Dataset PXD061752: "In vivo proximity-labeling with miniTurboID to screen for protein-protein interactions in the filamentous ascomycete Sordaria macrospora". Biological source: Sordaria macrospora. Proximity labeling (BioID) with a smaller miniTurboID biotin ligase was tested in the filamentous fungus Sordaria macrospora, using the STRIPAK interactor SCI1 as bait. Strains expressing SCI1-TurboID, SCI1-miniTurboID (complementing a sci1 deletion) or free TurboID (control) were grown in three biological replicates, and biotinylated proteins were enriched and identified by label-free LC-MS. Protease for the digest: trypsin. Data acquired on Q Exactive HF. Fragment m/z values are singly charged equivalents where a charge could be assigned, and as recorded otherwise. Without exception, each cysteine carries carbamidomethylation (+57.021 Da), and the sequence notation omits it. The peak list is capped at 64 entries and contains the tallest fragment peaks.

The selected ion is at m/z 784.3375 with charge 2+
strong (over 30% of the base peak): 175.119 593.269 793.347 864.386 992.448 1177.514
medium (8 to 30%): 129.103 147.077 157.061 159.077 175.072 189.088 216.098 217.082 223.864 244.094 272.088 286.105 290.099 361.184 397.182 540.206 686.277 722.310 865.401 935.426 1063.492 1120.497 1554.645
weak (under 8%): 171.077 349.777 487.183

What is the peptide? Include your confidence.
SSDTGGAGAAAETMADR
Probability: 0.99

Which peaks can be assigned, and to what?
992.448 (y10) | 175.119 (y1) | 864.386 (y8) | 793.347 (y7) | 593.269 (y5) | 1177.514 (y13) | 175.072 (b2) | 217.082 (int. DT) | 1120.497 (y12) | 272.088 (b3-H2O) | 935.426 (y9) | 722.310 (y6) | 290.099 (b3) | 216.098 (int. TGG) | 361.184 (y3) | 189.088 (int. DT-CO) | 1063.492 (y11) | 159.077 (int. TG) | 686.277 (b9-H2O) | 157.061 (b2-H2O) | 147.077 (a2) | 487.183 (b6-H2O)

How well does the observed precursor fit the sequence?
The deviation from the calculated m/z of 784.3363 is +1.6 ppm.